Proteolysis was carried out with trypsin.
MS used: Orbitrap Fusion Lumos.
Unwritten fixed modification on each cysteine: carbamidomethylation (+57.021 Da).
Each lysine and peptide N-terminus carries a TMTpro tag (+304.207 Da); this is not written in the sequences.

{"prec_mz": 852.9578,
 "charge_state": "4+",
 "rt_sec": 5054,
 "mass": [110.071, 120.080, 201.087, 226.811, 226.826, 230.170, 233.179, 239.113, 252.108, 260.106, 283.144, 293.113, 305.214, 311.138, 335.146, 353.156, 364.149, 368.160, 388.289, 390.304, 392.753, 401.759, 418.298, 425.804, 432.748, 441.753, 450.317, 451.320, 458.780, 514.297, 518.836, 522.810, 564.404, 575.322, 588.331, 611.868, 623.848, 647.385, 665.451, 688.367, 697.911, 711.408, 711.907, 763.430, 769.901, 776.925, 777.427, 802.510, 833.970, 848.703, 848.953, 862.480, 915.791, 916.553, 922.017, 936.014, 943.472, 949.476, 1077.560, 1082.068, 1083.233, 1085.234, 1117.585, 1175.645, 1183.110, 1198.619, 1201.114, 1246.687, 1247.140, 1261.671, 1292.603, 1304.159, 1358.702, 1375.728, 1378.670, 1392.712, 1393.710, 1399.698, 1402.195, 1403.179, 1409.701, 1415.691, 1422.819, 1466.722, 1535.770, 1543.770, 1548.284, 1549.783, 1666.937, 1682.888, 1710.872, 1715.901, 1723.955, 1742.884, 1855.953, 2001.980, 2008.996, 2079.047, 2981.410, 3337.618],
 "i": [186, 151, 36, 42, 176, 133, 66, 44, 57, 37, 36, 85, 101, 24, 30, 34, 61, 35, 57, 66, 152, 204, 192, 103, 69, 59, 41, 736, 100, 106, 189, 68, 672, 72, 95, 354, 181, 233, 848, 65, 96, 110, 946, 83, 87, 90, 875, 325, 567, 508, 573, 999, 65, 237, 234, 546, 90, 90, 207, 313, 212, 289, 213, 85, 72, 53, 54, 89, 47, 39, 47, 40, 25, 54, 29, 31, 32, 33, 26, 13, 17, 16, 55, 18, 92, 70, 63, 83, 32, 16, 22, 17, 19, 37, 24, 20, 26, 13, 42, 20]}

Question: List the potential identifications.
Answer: IKGEGEAEMLGFYEAMQNHTIK, 99%

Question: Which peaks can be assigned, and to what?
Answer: 110.07 = imm H | 120.08 = imm F | 201.09 = int(EA) | 239.11 = int(HT) | 252.11 = int(NH) | 260.11 = int(MQ) | 283.14 = int(FY-CO) | 293.11 = int(YE) | 305.21 = intact tag | 311.14 = int(FY) | 335.15 = int(NHT-H2O) | 353.16 = int(NHT) | 364.15 = int(YEA) | 368.16 = int(GFY) | 390.30 = a1 | 392.75 = y4-H2O²⁺ | 401.76 = y4²⁺ | 418.30 = b1 | 425.80 = b2²⁺ | 451.32 = y1 | 458.78 = y5²⁺ | 514.30 = y6-NH3²⁺ | 518.84 = b4²⁺ | 522.81 = y6²⁺ | 564.40 = y2 | 588.33 = y7²⁺ | 611.87 = b6²⁺ | 623.85 = y8²⁺ | 647.39 = b7²⁺ | 665.45 = y3 | 688.37 = y9²⁺ | 711.91 = b8²⁺ | 769.90 = y10²⁺ | 777.43 = b9²⁺ | 802.51 = y4 | 833.97 = b10²⁺ | 848.70 = precursor-NH3⁴⁺ | 848.95 = precursor-NH3⁴⁺ iso1 | 862.48 = b11²⁺ | 916.55 = y5 | 936.01 = b12²⁺ | 1082.07 = b14²⁺ | 1117.59 = b15²⁺ | 1175.65 = y7 | 1183.11 = b16²⁺ | 1246.69 = y8 | 1247.14 = b17²⁺ | 1304.16 = b18²⁺ | 1358.70 = y9-NH3 | 1375.73 = y9 | 1422.82 = b8 | 1666.94 = b10 | 1723.96 = b11 | 1742.88 = y12 | 1855.95 = y13

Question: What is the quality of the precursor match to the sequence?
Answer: A theoretical m/z of 852.9583 puts the error at -0.5 ppm.